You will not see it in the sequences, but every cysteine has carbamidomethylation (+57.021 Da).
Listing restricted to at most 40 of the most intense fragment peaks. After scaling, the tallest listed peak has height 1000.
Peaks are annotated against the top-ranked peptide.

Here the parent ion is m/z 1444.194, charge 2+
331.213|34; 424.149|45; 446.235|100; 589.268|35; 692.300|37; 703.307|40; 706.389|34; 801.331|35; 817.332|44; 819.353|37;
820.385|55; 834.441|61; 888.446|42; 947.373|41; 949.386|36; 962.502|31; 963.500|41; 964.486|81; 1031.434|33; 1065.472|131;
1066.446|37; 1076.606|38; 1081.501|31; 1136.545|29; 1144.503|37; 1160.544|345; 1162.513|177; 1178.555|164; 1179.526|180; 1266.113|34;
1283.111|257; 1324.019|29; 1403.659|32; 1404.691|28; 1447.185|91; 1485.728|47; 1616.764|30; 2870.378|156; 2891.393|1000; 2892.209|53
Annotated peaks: y3 +GVR = 331.21; y4 +D = 446.24; y6 +LF = 706.39; y7 +Q = 834.44; y9 +GA = 962.50; b5 = 589.27; b6 +N = 703.31; b9 +NFT = 1065.47; b10 +L = 1178.56; b13 +PGA = 1403.66; y8-NH3 = 888.45; b10-H2O = 1160.54
Sequence: LMNTENNFTLPGADMYLGAQLFDGVR (prob. 90%)
Intensity explained: 28% | Cleavages seen: 10 of 25 | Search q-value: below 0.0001 | Protein: Porin (SAMN05444388_101124, A0A1M5FVJ1) | Position in protein: 97-122 | Organism: Flavobacterium johnsoniae | Measured neutral mass: 2886.373 Da

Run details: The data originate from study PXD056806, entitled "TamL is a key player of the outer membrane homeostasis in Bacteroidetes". The sample material stems from Flavobacterium johnsoniae. The enzyme used for digestion was trypsin. Measured on timsTOF Pro.